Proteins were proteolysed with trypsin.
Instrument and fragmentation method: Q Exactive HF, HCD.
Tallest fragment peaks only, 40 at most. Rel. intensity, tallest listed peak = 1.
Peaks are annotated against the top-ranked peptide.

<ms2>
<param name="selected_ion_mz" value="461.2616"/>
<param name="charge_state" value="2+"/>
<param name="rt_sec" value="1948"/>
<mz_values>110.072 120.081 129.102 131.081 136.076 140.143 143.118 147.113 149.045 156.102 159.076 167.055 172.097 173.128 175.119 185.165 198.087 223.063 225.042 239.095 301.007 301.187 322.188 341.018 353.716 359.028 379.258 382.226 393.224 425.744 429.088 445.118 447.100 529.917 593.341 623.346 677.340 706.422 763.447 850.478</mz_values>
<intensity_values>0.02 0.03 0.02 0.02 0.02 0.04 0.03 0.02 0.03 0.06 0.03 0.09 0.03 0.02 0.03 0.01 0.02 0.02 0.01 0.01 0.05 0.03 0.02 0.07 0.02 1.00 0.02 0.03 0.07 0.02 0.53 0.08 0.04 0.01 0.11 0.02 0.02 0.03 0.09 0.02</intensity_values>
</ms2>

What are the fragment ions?
175.119 → y1
322.188 → y2
393.224 → y3
593.341 → y4
706.422 → y5
353.716 → y5^2
763.447 → y6
382.226 → y6^2
850.478 → y7
425.744 → y7^2
159.076 → b2
198.087 → b3-H2O
131.081 → a2
120.081 → immonium F

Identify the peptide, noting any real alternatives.
ASGLK[Lactyl]AFR [probable]

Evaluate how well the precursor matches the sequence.
Since the calculated m/z is 461.2613, the error works out to +0.7 ppm.

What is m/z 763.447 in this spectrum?
Peak at m/z 763.447, assigned y6: the last 6 residues (GLKAFR), charge 1+.

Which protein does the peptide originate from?
Ubiquitin-conjugating enzyme E2-18 kDa (LOC113209777, A0A6J1SVA2, Frankliniella occidentalis), residues 16 to 23; it is shared, with other genes numbering 1.

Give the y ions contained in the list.
y1, y2, y3, y4, y5, y6 and y7.